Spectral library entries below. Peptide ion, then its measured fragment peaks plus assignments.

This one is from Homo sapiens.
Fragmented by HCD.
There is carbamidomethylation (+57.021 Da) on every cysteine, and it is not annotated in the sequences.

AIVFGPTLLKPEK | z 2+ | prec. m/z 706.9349
110.072 (5)
120.082 (39) "Imm-F"
125.247 (4)
129.103 (38) "y1-H2O"
129.111 (3)
130.087 (5) "y1-NH3"
133.087 (5)
136.077 (13)
147.114 (10) "y1"
157.135 (54) "a2"
159.093 (9)
168.103 (13)
175.121 (7)
176.690 (4)
185.130 (100) "b2"
201.126 (8)
213.994 (7)
215.141 (7) "TL internal"
219.151 (26) "VF-CO internal"
226.496 (5)
227.104 (6) "PE internal"
239.177 (23)
242.190 (6) "LK internal"
247.147 (9) "VF internal"
267.153 (8)
276.134 (6)
284.199 (80) "b3"
304.169 (9) "VFG internal"
305.993 (8)
341.219 (7)
373.211 (44) "y3"
375.205 (8)
389.221 (7)
392.995 (10)
425.279 (9) "PTLL internal"
461.221 (7)
463.155 (6)
463.298 (8) "y8²⁺"
463.794 (9)
491.803 (31) "y9²⁺"
501.306 (33) "y4"
565.339 (64) "y10²⁺"
614.876 (36) "y11²⁺"
615.372 (39) "y11²⁺ 13C"
629.366 (8)
828.511 (9)
886.879 (8)
925.583 (68) "y8"
935.483 (9)
982.606 (96) "y9"
983.596 (69)
1129.672 (91) "y10"
1228.741 (29) "y11"
1229.729 (10)
1230.734 (10)
1451.776 (8)
Confidence: 99%

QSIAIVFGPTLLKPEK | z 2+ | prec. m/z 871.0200
113.102 (4)
120.082 (11) "Imm-F"
121.308 (4)
129.103 (11) "y1-H2O"
136.077 (4)
150.928 (4)
171.806 (5)
173.337 (4)
198.089 (14) "b2-H2O"
207.114 (15)
216.100 (31) "b2"
227.105 (7) "PE internal"
227.177 (27) "LL internal"
235.110 (10)
244.094 (8)
292.133 (7)
294.147 (12)
294.955 (10)
311.173 (16) "b3-H2O"
312.157 (16) "b3-NH3"
329.184 (16) "b3"
335.617 (8)
373.211 (57) "y3"
376.903 (10)
382.211 (30) "b4-H2O"
383.196 (44) "b4-NH3"
385.252 (9)
400.223 (38) "b4"
443.170 (10)
495.293 (12) "b5-H2O"
496.281 (13) "b5-NH3"
501.306 (30) "y4"
513.306 (12) "b5"
571.325 (9)
591.236 (9)
595.347 (13) "b6-NH3"
700.425 (9)
706.939 (10) "y13²⁺"
862.020 (14) "parent-H2O²⁺"
862.523 (27) "parent-H2O²⁺ 13C"
863.016 (31)
925.576 (13) "y8"
926.591 (8)
928.341 (8)
982.603 (75) "y9"
1129.671 (100) "y10"
1131.595 (44)
1228.741 (88) "y11"
1237.584 (10)
1341.830 (31) "y12"
1412.861 (31) "y13"
1413.844 (34)
Confidence: 99%